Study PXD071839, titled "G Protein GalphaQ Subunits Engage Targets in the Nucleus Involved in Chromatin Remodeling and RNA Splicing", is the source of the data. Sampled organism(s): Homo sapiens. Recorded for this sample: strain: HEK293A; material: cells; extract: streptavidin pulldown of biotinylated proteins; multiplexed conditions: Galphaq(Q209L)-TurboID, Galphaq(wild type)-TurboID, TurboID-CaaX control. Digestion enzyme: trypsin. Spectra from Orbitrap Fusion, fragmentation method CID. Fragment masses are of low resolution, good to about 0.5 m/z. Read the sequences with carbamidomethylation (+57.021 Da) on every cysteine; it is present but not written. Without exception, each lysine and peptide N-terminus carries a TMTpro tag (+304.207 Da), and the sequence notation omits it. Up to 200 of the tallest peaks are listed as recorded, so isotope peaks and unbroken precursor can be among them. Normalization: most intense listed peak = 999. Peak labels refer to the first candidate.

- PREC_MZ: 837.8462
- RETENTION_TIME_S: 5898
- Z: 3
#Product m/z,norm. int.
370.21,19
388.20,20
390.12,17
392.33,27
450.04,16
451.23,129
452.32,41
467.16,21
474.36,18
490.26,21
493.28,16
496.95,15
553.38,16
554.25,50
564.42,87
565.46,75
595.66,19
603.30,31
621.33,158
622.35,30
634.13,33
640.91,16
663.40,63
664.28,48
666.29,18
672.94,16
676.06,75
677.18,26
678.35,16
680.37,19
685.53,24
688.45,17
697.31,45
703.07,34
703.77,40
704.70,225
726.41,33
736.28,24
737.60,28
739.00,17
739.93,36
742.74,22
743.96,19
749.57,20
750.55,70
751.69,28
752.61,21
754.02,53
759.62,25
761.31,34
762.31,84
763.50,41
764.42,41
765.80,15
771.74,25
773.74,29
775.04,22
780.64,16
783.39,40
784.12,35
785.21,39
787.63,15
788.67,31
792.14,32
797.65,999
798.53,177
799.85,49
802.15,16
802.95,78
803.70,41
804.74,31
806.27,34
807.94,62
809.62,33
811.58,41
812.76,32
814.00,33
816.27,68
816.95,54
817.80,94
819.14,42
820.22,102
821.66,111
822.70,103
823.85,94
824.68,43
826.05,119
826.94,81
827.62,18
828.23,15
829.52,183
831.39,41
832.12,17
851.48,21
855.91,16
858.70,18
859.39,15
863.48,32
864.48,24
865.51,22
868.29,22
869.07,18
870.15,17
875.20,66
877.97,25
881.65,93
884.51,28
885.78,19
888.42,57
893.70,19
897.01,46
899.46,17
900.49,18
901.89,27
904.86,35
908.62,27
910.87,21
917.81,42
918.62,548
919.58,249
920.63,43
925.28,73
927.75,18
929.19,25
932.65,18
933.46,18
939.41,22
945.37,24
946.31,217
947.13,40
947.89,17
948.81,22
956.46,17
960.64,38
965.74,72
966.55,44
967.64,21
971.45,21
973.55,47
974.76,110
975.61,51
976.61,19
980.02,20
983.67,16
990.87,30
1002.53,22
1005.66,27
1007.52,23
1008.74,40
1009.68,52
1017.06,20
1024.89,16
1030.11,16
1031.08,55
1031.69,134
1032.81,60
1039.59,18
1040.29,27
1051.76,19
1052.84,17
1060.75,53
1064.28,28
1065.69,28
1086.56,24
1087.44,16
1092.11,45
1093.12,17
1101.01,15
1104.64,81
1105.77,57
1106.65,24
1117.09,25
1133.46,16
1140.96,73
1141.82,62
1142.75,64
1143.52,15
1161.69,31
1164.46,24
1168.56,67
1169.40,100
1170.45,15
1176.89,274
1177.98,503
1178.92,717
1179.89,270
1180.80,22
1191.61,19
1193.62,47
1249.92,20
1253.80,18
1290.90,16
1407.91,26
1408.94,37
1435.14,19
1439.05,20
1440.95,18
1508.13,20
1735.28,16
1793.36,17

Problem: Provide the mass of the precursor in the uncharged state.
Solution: 2510.517 Da. Working: subtract the proton mass 1.00728 from the m/z, then multiply by 3.

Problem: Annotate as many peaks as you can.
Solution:
451.23 → y1
564.42 → y2
663.40 → y3
750.55 → y4
821.66 → y5
918.62 → y6
1407.91 → y8
704.70 → y8^2+
946.31 → y13^2+
392.33 → b1
621.33 → b3
831.39 → b5
1005.66 → b7
1104.64 → b8
1161.69 → b9
881.65 → b12^2+
974.76 → b14^2+
797.65 → y10^2+ or b10^2+
452.32 → y1 isotope
622.35 → b3 isotope
751.69 → y4 isotope
919.58 → y6 isotope
1105.77 → b8 isotope

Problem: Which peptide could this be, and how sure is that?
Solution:
  STQPISSVGKPASVIK 99%

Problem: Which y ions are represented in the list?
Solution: y1, y2, y3, y4, y5, y6, y8 and y13.

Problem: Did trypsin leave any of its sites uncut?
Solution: No.